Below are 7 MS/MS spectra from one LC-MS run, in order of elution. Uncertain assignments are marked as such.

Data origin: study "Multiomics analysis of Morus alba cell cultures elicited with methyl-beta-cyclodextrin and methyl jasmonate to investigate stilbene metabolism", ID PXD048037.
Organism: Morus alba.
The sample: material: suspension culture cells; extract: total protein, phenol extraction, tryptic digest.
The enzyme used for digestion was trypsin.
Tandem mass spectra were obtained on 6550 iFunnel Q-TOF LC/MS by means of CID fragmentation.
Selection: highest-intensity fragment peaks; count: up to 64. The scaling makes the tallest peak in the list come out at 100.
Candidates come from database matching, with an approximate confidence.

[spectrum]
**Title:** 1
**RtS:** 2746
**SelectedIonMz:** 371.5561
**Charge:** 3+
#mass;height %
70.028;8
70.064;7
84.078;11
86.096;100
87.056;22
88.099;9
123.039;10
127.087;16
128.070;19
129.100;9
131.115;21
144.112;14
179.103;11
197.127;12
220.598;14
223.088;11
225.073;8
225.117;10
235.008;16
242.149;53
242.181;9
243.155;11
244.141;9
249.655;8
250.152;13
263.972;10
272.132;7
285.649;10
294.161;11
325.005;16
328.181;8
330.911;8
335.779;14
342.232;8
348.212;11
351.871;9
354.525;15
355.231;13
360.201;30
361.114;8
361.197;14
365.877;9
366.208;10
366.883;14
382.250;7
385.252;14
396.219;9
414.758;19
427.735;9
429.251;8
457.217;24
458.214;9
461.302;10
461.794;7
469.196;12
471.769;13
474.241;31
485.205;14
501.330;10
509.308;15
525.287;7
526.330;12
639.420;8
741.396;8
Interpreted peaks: 360.20 y3+, 474.24 y4+, 294.16 y5++, 242.15 b2+, 355.23 b3+, 526.33 b4+, 639.42 b5+, 272.13 y2-NH3+, 457.22 y4-NH3+, 285.65 y5-NH3++, 741.40 y6-NH3+, 427.74 y7-NH3++, 509.31 b4-NH3+, 365.88 prec-NH3+++, 86.10 imm(L/I), 87.06 imm(N), 366.21 prec-NH3+++ 13C
Peptide candidates:
1. LQIK[Carbamyl]LNANR, probability 0.90
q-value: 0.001; Protein: Small nuclear ribonucleoprotein G (L484_019147, W9RGQ3); Precursor neutral mass: 1111.646 Da

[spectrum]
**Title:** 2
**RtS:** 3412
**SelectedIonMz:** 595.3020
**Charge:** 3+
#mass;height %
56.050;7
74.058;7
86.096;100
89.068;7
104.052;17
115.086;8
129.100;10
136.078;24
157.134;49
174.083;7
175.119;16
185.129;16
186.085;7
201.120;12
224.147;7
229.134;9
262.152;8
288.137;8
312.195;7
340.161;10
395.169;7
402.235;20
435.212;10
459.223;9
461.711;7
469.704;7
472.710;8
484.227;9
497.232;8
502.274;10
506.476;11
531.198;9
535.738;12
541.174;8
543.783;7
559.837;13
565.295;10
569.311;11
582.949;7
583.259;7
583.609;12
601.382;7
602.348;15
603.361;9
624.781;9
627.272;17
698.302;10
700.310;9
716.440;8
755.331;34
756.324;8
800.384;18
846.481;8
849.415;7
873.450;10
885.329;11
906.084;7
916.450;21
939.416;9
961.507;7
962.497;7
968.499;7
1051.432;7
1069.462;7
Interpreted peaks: 402.24 y4+, 602.35 y6+, 846.48 y8+, 800.38 y15++, 185.13 b2+, 288.14 b3+, 469.70 b9++, 1069.46 b10+, 201.12 y2-NH3+, 1051.43 b10-H2O+, 583.26 b11-NH3++, 157.13 a2+, 86.10 imm(L/I), 104.05 imm(M)
Peptide candidates:
1. ALCADHNVNMLTVPSAK, probability 0.60
2. another sequence or form, probability 0.40
Precursor neutral mass: 1782.884 Da

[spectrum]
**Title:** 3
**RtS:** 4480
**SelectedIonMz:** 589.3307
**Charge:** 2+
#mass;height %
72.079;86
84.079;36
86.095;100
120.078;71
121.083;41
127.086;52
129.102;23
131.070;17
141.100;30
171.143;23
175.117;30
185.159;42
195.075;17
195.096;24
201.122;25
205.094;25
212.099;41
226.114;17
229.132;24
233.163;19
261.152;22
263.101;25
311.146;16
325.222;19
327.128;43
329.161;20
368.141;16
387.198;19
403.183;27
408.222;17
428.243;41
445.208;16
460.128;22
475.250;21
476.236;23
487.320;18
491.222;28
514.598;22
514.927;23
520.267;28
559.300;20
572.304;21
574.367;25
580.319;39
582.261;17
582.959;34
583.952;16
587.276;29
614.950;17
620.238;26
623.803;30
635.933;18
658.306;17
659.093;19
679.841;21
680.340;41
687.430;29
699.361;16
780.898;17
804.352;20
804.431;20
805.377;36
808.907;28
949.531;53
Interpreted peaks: 261.15 y2+, 487.32 y4+, 574.37 y5+, 687.43 y6+, 949.53 y8+, 229.13 b2+, 491.22 b4+, 804.43 b7+, 129.10 y1-H2O+, 212.10 b2-NH3+, 327.13 b3-NH3+, 587.28 b5-NH3+, 580.32 prec-H2O++, 86.10 imm(L/I), 120.08 imm(F)
Peptide candidates:
1. GK[Carbamyl]DFLSIINK, probability 0.90
Protein: Phosphoserine aminotransferase (L484_026578, W9SMR2); Precursor neutral mass: 1176.647 Da

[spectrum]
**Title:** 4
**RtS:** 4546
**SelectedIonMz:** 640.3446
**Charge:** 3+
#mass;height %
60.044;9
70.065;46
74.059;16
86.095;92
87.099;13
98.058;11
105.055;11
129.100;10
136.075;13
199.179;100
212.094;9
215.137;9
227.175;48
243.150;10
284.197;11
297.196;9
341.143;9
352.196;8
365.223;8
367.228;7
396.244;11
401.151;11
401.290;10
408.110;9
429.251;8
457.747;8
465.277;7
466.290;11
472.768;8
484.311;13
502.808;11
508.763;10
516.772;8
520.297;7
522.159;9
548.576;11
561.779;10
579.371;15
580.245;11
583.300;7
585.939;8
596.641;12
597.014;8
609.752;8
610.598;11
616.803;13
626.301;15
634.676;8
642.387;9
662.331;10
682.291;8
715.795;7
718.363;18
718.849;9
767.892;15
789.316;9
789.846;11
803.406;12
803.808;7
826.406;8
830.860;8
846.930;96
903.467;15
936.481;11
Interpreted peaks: 642.39 y6+, 365.22 y7++, 457.75 y10++, 561.78 y12++, 626.30 y13++, 718.36 y15++, 767.89 y16++, 803.41 y17++, 846.93 y18++, 903.47 y19++, 227.18 b2+, 484.31 b5+, 367.23 b4-H2O+, 199.18 a2+, 634.68 prec-NH3+++, 284.20 internal AVI, 60.04 imm(S), 70.07 imm(P), 86.10 imm(L/I), 87.10 imm(L/I) 13C
Peptide candidates:
1. LISAVIAEADAGGSPSLVAR with a sodium ion in place of a proton (+21.982 Da) (unlocalised), probability 0.90
Protein: Far upstream element-binding protein 3 (L484_026110, W9RG82); Precursor neutral mass: 1918.012 Da

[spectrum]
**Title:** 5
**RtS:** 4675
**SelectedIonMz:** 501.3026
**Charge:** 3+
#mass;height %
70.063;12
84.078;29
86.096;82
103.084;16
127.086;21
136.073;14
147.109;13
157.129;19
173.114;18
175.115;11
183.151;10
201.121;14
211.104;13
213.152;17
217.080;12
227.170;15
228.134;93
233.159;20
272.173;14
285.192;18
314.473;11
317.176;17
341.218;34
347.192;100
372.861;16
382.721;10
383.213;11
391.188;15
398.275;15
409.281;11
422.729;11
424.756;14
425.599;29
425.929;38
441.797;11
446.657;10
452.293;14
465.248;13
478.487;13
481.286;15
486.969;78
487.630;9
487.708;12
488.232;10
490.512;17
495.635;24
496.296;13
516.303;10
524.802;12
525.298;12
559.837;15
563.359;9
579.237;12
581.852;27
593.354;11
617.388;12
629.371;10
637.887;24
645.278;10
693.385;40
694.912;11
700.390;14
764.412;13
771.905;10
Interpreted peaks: 173.11 y3++, 693.39 y7+, 347.19 y7++, 764.41 y8+, 524.80 y10++, 637.89 y12++, 694.91 y13++, 228.13 b2+, 341.22 b3+, 465.25 y4-NH3+, 629.37 y12-NH3++, 211.10 b2-NH3+, 495.64 prec-NH3+++, 398.28 internal LLK[Carbamyl], 70.06 imm(P), 86.10 imm(L/I)
Peptide candidates:
1. LNLLK[Carbamyl]LAPGGHLGR, probability 0.80
2. another sequence or form, probability 0.20
Precursor neutral mass: 1500.886 Da

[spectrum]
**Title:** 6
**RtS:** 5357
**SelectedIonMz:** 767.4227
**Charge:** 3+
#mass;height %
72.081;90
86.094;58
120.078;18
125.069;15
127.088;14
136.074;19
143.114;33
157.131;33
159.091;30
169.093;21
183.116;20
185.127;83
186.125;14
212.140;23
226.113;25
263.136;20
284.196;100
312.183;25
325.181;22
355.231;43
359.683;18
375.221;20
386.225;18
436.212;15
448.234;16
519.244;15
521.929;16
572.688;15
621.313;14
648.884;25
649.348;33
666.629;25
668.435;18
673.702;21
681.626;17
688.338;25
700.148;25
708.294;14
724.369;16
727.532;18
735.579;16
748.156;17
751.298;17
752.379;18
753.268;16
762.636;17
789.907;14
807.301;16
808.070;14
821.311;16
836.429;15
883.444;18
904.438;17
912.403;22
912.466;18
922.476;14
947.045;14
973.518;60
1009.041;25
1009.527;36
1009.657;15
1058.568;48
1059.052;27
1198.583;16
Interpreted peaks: none made
Peptide candidates: none found
Precursor neutral mass: 2299.246 Da

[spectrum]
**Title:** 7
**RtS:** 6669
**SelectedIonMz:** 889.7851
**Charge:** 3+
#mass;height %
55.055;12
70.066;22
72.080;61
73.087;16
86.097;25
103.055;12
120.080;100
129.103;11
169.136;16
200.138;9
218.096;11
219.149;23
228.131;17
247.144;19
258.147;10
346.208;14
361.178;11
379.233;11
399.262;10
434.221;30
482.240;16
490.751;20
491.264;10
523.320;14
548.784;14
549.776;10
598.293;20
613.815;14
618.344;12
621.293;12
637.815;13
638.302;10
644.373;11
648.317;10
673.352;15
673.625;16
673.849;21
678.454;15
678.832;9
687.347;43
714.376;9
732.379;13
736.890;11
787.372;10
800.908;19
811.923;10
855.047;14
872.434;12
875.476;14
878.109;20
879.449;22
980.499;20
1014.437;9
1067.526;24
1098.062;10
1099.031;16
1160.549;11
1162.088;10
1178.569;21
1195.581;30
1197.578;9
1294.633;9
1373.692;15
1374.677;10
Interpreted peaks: 434.22 y4+, 618.34 y6+, 732.38 y7+, 879.45 y8+, 980.50 y9+, 490.75 y9++, 1067.53 y10+, 1195.58 y11+, 598.29 y11++, 1294.63 y12+, 247.14 b2+, 346.21 b3+, 613.82 b10++, 1373.69 b11+, 687.35 b11++, 736.89 b12++, 800.91 b13++, 714.38 y7-H2O+, 482.24 y9-NH3++, 1178.57 y11-NH3+, 678.83 b11-NH3++, 219.15 a2+, 200.14 internal VQ-CO, 228.13 internal VQ, 70.07 imm(P), 72.08 imm(V), 86.10 imm(L/I), 120.08 imm(F)
Peptide candidates:
1. VFVQPHYLQNFVQSTFNALSGE[Methyl]K, probability 0.80
2. another sequence or form, probability 0.20
Precursor neutral mass: 2666.333 Da